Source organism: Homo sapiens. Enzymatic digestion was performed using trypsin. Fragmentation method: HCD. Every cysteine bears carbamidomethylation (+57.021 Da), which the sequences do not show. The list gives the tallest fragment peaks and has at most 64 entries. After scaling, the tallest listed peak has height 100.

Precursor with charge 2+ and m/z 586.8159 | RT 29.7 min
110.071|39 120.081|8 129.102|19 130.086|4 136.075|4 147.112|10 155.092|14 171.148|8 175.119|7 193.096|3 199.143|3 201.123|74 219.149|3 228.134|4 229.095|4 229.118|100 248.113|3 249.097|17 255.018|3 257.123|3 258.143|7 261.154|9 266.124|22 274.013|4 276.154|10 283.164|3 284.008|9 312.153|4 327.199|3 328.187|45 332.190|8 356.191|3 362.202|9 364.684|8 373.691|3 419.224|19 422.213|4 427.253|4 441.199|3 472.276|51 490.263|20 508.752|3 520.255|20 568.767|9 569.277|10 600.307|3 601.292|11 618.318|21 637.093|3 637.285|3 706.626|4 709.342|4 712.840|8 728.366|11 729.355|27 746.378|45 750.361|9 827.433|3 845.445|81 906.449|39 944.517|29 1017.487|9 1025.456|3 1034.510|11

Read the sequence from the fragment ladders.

Precursor m/z 586.8159 at 2+ works out to 1171.617 Da neutral mass.

y series, read from the C-terminus, starting from water plus a proton (19.018):
y1 147.112: +128.094 = K
y2 261.154: +114.042 = N
y3 362.202: +101.048 = T
y4 419.224: +57.022 = G
y5 490.263: +71.039 = A
y6 618.318: +128.055 = Q
y7 746.378: +128.060 = Q
y8 845.445: +99.067 = V
y9 944.517: +99.072 = V
Step from the last y ion to MH+: 228.11 = a gap (could be D + L/I, or E + V, or M + P, in either order)

b series, reading in from the N-terminus, initial value a proton (1.007):
b2 229.118: +228.111 = a gap (could be D + L/I, or E + V, or M + P, in either order)
b3 328.187: +99.069 = V
b4 427.253: +99.066 = V

Result: <228.111>VVQQAGTNK, incomplete where a mass is shown.

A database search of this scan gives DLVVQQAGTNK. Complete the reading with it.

The gap of 228.111 is DL, calculated 228.111.
Total: 1171.620 Da calculated, 1171.617 Da from the precursor.

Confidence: 99%
Fragment assignments: b2 229.12, y8 845.45, a2 201.12, b3 328.19, y7 746.38, y9 944.52, y7-NH3 729.36, y6 618.32, y5 490.26, y4 419.22, y1-H2O 129.10, y6-NH3 601.29, y7-H2O 728.37, y1 147.11, y2 261.15, y3 362.20, y7-H2O(2+) 364.68, int. VV-CO 171.15, y1-NH3 130.09, int. VQ 228.13, b4 427.25, y8-H2O 827.43, y7(2+) 373.69, int. VVQ 327.20, int. VV 199.14, int. QQ 257.12, y6-H2O 600.31, int. VQQ 356.19